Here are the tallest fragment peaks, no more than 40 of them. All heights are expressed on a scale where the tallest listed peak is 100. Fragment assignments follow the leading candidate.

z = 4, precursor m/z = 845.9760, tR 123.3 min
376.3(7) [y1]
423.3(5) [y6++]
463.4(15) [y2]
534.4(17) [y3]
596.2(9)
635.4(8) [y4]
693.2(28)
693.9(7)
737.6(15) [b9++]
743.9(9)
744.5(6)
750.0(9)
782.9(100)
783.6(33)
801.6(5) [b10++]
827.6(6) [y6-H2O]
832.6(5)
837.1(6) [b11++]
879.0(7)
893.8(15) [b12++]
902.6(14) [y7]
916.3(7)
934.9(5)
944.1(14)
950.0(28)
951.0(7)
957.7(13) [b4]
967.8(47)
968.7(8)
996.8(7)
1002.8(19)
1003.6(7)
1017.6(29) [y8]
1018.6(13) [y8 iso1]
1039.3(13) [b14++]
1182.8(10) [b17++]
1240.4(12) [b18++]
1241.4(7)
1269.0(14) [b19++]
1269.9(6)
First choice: (tmt)-K(tmt)LQESTQTVQALQYSTVDGPLTASK(tmt) 0.99
Molecular formula: C140[13C]12H253N34[15N]3O48; Precursor mass error: -1.7 ppm; Backbone bonds with an ion: 13 of 24; Protein match: Serine/threonine-protein kinase MRCK alpha (CDC42BPA, Q5VT25); Measured neutral mass: 3379.875 Da; Stretches of unproven order: K1-E4, S5-V9, Q13-Y14, S15-V17, P20-L21

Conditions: Derived from Homo sapiens. Cleaved with trypsin. Spectra were recorded on Orbitrap Fusion using CID fragmentation. Fragment tolerance: 0.5 m/z.